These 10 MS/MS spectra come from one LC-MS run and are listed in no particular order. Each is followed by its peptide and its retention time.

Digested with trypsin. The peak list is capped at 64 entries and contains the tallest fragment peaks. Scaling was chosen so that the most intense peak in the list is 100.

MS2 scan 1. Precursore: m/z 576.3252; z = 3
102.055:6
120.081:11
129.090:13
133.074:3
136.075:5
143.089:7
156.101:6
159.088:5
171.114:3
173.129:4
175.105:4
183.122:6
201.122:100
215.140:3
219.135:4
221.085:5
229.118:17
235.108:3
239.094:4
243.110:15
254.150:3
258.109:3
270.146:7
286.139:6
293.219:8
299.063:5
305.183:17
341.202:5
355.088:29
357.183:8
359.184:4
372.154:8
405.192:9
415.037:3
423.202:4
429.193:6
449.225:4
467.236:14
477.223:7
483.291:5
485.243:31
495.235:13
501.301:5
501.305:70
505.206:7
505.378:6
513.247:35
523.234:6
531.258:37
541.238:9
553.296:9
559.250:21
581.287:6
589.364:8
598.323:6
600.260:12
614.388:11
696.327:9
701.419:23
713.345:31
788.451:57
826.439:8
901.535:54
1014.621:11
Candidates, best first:
1. DIGAENLIISSLPVGTK (prob. 99%)
Annotation: imm E at 102.055; internal IG at 171.114; a2 at 201.122; b2 at 229.118; internal PVG at 254.150; internal GAE at 258.109; b3 at 286.139; y3 at 305.183; b4 at 357.183; internal GAEN at 372.154; y5-18 at 483.291; y5 at 501.305; b6 at 600.260; y6 at 614.388; b7-17 at 696.327; y7 at 701.419; b7 at 713.345; y8 at 788.451; b8 at 826.439; y9 at 901.535; y10 at 1014.621
Eluted at 65.0 min

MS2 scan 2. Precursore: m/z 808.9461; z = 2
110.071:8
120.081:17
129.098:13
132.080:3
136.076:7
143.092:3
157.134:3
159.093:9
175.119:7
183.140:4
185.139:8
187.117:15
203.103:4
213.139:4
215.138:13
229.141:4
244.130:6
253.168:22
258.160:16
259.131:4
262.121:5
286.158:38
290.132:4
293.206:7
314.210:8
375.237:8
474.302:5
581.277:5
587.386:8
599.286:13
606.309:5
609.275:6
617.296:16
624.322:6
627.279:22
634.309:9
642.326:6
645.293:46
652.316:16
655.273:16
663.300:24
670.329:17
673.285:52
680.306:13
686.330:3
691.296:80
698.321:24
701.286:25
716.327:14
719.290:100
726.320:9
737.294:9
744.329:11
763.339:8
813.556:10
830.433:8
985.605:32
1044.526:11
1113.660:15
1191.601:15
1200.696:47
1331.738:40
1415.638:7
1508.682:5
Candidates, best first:
1. VWMSQGDIILVSLR (prob. 99%)
Annotation: imm W at 159.093; y1 at 175.119; a2 at 258.160; b2 at 286.158; y3 at 375.237; y4 at 474.302; y5 at 587.386; y7 at 813.556; y9 at 985.605; y10 at 1113.660; y11 at 1200.696; y12 at 1331.738
Eluted at 65.0 min

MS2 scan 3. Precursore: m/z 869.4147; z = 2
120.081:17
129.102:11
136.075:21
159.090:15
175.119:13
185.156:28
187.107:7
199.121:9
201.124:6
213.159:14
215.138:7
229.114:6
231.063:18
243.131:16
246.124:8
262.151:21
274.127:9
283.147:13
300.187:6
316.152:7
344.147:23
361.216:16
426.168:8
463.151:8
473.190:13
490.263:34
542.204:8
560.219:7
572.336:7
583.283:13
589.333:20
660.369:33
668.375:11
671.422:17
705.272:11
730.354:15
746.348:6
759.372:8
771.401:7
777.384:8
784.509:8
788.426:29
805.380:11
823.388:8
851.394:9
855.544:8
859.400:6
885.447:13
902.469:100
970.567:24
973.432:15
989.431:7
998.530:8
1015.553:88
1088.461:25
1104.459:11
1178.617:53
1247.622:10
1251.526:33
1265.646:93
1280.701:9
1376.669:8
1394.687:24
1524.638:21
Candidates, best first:
1. DDLESYLNQAVEVSR (prob. 99%)
Annotation: imm Y at 136.075; y1 at 175.119; internal VS at 187.107; b2 at 231.063; y2 at 262.151; a3 at 316.152; b3 at 344.147; y3 at 361.216; b4 at 473.190; y4 at 490.263; b5-18 at 542.204; b5 at 560.219; y5 at 589.333; y6 at 660.369; b6-18 at 705.272; y7-17 at 771.401; y7 at 788.426; y8-17 at 885.447; y8 at 902.469; y9-17 at 998.530; y9 at 1015.553; y10 at 1178.617; y11 at 1265.646; y12-18 at 1376.669; y12 at 1394.687
Eluted at 57.9 min

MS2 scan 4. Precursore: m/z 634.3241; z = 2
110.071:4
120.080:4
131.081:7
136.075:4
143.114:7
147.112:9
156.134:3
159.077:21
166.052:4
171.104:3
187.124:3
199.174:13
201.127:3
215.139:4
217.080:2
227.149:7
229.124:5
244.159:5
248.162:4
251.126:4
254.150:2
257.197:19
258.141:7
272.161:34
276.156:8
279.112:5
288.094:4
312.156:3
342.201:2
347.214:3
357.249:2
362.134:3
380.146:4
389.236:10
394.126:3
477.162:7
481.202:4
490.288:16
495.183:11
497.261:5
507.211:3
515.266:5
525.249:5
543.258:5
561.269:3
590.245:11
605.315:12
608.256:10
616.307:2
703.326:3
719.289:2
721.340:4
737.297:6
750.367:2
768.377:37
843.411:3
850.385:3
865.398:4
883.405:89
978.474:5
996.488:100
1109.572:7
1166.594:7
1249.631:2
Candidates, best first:
1. TGIIDYDTLEK (prob. 99%)
Annotation: a2 at 131.081; imm Y at 136.075; y1 at 147.112; b2 at 159.077; internal TL at 215.139; internal DT at 217.080; b3-18 at 254.150; b3 at 272.161; y2 at 276.156; internal IID at 342.201; internal YDT-18 at 362.134; internal YDT at 380.146; y3 at 389.236; internal DYD at 394.126; y4 at 490.288; internal IDYD at 507.211; y5 at 605.315; y6-18 at 750.367; y6 at 768.377; y7-18 at 865.398; y7 at 883.405; y8-18 at 978.474; y8 at 996.488; y9 at 1109.572; y10 at 1166.594
Eluted at 34.2 min

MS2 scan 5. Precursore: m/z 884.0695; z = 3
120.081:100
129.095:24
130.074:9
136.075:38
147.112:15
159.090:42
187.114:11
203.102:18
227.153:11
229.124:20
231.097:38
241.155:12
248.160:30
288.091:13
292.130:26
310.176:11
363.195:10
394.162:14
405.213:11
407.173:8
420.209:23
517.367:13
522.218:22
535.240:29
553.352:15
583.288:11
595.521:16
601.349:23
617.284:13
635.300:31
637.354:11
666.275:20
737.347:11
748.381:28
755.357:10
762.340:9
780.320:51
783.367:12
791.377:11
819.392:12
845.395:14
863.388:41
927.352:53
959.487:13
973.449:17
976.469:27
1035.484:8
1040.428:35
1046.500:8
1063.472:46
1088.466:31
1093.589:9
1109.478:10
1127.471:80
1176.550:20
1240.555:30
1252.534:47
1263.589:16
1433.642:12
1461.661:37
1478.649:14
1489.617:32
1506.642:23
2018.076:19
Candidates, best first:
1. TEYQLLDIDDGFLSLM(ox)NMDGDTK (prob. 99%)
Annotation: imm F at 120.081; imm Y at 136.075; y1 at 147.112; a2 at 203.102; b2 at 231.097; y2 at 248.160; internal YQ at 292.130; b3 at 394.162; internal YQL at 405.213; y4 at 420.209; b4 at 522.218; y5 at 535.240; b5-18 at 617.284; b5 at 635.300; y6 at 666.275; b6 at 748.381; y7 at 780.320; b7-18 at 845.395; y8 at 927.352; y9 at 1040.428; y10-64 at 1063.472; y10 at 1127.471; y11-64 at 1176.550; y11 at 1240.555; b11 at 1263.589
Eluted at 79.3 min

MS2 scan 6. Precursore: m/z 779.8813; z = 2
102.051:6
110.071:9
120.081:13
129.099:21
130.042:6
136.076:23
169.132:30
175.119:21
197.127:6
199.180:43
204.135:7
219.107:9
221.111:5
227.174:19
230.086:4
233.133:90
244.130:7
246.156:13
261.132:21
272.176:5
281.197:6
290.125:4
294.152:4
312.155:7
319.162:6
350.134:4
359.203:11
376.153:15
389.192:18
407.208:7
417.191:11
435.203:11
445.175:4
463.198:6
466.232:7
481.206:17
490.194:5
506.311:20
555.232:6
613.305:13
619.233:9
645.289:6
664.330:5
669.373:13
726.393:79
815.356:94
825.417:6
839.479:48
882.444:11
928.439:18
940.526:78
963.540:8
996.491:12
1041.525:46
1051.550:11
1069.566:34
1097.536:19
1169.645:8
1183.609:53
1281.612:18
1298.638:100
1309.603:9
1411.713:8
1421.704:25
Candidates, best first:
1. M(ox)IDNETLGYFIAR (prob. 99%)
Annotation: imm F at 120.081; imm Y at 136.076; y1 at 175.119; b2-64 at 197.127; a2 at 233.133; y2 at 246.156; b3-64 at 312.155; b3 at 376.153; b4 at 490.194; y4 at 506.311; b5 at 619.233; y5 at 669.373; y6 at 726.393; b7-18 at 815.356; y7 at 839.479; y8 at 940.526; y9-18 at 1051.550; y9 at 1069.566; y10 at 1183.609; y11-17 at 1281.612; y11 at 1298.638; y12 at 1411.713
Eluted at 48.7 min

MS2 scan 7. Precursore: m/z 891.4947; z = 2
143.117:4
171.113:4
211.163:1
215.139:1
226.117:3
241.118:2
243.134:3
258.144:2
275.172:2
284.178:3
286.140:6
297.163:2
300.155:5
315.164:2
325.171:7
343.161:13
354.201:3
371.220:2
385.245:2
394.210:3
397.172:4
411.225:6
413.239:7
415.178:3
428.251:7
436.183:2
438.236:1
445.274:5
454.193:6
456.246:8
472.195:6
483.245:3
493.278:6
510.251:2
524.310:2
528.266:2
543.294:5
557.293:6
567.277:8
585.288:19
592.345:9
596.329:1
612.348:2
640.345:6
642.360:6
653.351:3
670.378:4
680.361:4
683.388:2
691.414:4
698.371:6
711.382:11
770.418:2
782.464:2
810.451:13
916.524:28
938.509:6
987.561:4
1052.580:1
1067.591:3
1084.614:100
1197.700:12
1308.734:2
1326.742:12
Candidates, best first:
1. GDLGIEIPAPQVFAVQK (prob. 99%)
Annotation: internal LG-28 at 143.117; internal LG at 171.113; internal IE-28 at 215.139; internal PQ at 226.117; internal IE at 243.134; a3 at 258.144; y2 at 275.172; b3 at 286.140; internal GIE at 300.155; a4 at 315.164; b4 at 343.161; internal PAPQ at 394.210; internal EIPA at 411.225; internal LGIE at 413.239; y4-17 at 428.251; b5-18 at 438.236; y4 at 445.274; b5 at 456.246; internal PAPQV at 493.278; internal PQVFA at 543.294; a6 at 557.293; b6-18 at 567.277; b6 at 585.288; y5 at 592.345; internal PAPQVF at 640.345; internal PQVFAV at 642.360; a7 at 670.378; b7-18 at 680.361; y6 at 691.414; b7 at 698.371; y8 at 916.524; y9 at 987.561; y10-17 at 1067.591; y10 at 1084.614; y11 at 1197.700; y12-18 at 1308.734; y12 at 1326.742
Eluted at 61.1 min

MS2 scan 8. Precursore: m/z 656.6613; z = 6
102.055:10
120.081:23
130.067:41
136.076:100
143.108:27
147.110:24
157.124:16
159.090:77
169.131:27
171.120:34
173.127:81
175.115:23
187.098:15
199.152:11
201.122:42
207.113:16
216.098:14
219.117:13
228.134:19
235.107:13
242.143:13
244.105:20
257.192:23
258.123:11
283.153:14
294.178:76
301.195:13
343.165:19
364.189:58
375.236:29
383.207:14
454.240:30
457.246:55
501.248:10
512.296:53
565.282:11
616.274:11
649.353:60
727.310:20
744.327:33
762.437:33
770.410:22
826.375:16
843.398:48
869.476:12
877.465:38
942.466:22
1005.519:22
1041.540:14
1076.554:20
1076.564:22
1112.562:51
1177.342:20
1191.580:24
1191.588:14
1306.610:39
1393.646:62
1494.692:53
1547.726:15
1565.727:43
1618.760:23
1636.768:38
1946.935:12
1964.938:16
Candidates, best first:
1. VQDWTNVVVAYEPVWAIGTGLAATSDDAQDIHHSIR (prob. 99%)
Annotation: imm E at 102.055; imm Y at 136.076; imm W at 159.090; internal SI-28 at 173.127; internal SI at 201.122; internal AY-28 at 207.113; internal TN at 216.098; b2 at 228.134; internal AY at 235.107; internal WA at 258.123; b3 at 343.165; y3 at 375.236; internal PVW at 383.207; internal WTNV at 501.248; y4 at 512.296; y5 at 649.353; b6-17 at 727.310; b6 at 744.327; y6 at 762.437; b7-17 at 826.375; b7 at 843.398; y7 at 877.465; b8 at 942.466; y8 at 1005.519; b9 at 1041.540; y9 at 1076.564; b10 at 1112.562; y10 at 1191.588; y11 at 1306.610; y12 at 1393.646; y13 at 1494.692; y14-18 at 1547.726; y14 at 1565.727; y15-18 at 1618.760; y15 at 1636.768; y19-18 at 1946.935; y19 at 1964.938
Eluted at 74.6 min

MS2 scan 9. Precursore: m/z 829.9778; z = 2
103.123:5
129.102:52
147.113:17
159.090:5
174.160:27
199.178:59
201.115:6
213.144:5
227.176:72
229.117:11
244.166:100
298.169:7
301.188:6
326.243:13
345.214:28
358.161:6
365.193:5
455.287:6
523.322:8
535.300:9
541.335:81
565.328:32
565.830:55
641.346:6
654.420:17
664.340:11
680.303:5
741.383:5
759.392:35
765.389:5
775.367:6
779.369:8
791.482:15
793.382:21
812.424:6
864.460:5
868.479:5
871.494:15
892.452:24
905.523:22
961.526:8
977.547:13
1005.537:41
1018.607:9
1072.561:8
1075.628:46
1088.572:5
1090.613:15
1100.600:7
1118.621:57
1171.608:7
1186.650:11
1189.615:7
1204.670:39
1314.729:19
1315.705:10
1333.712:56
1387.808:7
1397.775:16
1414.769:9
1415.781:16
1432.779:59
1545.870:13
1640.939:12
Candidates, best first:
1. LLVEEGLNHLPVTPK (prob. 99%)
Annotation: y1-18 at 129.102; y1 at 147.113; a2 at 199.178; b2 at 227.176; internal VE at 229.117; y2 at 244.166; b3 at 326.243; y3 at 345.214; internal VEE at 358.161; internal LNH at 365.193; b4 at 455.287; y5-18 at 523.322; y5 at 541.335; b6 at 641.346; y6 at 654.420; y7 at 791.482; b8 at 868.479; y8 at 905.523; a9 at 977.547; b9 at 1005.537; y9 at 1018.607; y10 at 1075.628; b10 at 1118.621; y11-18 at 1186.650; y11 at 1204.670; y12-18 at 1315.705; y12 at 1333.712; b13-18 at 1397.775; y13-18 at 1414.769; b13 at 1415.781; y13 at 1432.779; y14 at 1545.870
Eluted at 39.3 min

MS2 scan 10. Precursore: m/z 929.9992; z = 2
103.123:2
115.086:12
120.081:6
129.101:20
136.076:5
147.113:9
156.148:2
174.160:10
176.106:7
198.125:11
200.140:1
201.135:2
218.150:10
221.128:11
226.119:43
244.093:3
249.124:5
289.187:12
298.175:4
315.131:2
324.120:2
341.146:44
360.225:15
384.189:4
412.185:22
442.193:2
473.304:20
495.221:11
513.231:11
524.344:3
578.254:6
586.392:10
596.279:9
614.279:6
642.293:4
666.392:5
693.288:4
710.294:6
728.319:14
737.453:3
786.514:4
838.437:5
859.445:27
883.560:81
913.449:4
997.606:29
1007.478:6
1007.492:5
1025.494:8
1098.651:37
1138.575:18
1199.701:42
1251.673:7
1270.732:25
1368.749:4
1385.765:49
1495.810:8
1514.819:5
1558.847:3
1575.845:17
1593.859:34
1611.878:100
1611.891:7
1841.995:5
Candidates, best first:
1. FTPQDATTNPSLILAAAK (prob. 99%)
Annotation: imm F at 120.081; y1-18 at 129.101; y1 at 147.113; internal PQ-28 at 198.125; y2-18 at 200.140; y2 at 218.150; a2 at 221.128; internal PQ at 226.119; internal QD at 244.093; b2 at 249.124; y3 at 289.187; internal PSL at 298.175; internal QDA at 315.131; internal PQD at 341.146; y4 at 360.225; internal PQDA at 412.185; internal TPQD at 442.193; y5 at 473.304; internal PQDAT at 513.231; internal PSLIL at 524.344; y6 at 586.392; internal PQDATT at 614.279; b6-18 at 642.293; y8 at 786.514; y9 at 883.560; y10 at 997.606; y11 at 1098.651; y12 at 1199.701; y13 at 1270.732; y14-17 at 1368.749; y14 at 1385.765; y15-18 at 1495.810; y16-17 at 1593.859
Eluted at 48.0 min